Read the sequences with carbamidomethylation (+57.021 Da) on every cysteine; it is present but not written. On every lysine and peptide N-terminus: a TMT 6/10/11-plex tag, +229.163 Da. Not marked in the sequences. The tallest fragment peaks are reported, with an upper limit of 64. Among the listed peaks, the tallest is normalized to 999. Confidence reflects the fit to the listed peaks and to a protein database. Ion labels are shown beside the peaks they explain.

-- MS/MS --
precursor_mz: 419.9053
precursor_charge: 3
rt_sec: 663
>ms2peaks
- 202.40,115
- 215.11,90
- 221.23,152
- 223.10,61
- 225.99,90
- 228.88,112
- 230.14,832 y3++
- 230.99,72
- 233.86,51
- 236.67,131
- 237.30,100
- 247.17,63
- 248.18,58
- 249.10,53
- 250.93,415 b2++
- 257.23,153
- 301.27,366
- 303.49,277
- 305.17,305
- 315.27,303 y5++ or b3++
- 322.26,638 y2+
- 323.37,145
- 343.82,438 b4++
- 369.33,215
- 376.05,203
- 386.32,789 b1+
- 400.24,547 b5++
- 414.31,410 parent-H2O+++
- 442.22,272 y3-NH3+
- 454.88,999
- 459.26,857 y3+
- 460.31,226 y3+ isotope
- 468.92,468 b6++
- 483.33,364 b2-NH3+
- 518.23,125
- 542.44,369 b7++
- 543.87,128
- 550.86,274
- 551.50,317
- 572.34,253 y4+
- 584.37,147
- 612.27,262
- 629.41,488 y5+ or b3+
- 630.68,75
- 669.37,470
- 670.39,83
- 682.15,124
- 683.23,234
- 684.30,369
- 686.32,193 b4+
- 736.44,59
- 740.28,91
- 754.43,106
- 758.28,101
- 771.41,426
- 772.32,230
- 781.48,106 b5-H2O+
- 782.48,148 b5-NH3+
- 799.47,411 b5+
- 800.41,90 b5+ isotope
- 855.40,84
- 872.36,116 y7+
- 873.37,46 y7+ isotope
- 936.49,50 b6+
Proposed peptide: RNEGLHFR (prob. 0.99)
Modified residues: only the fixed ones | Formula: C52[13C]4H89N18[15N]O14 | Mass error: -0.0 ppm | Source protein: Sucrase-isomaltase, intestinal (Sis, F8VQM5) | Location: 1418-1425

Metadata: The material is from Mus musculus. Proteins were digested with trypsin. Spectrometer: Orbitrap Eclipse. MS2 resolution: low (0.5 m/z tolerance).